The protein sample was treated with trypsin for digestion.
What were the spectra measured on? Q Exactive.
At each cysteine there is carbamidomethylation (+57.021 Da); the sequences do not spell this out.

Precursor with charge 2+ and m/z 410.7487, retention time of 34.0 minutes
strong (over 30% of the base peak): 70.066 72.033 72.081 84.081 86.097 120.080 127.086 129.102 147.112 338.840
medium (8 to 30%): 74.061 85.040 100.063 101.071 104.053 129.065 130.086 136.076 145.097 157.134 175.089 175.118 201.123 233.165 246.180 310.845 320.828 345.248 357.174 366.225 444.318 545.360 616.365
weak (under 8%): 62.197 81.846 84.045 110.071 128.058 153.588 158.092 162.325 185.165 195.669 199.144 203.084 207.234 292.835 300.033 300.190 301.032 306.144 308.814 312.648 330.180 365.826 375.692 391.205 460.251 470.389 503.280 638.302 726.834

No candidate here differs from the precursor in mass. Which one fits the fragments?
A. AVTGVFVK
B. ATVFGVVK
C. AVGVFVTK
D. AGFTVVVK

AGFTVVVK (D). The number of matched b and y ions is 2 for A, 3 for B, 1 for C and 6 for D.

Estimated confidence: firm
Annotation:
| m/z | ion |
|---|---|
| 72.081 | immonium V |
| 74.061 | immonium T |
| 84.081 | immonium K-NH3 |
| 101.071 | a2 |
| 120.080 | immonium F |
| 129.065 | b2 |
| 129.102 | y1-H2O |
| 130.086 | y1-NH3 |
| 147.112 | y1 |
| 246.180 | y2 |
| 300.190 | internal-TVV |
| 306.144 | internal-GFT |
| 345.248 | y3 |
| 366.225 | y7-H2O^2+ |
| 444.318 | y4 |
| 545.360 | y5 |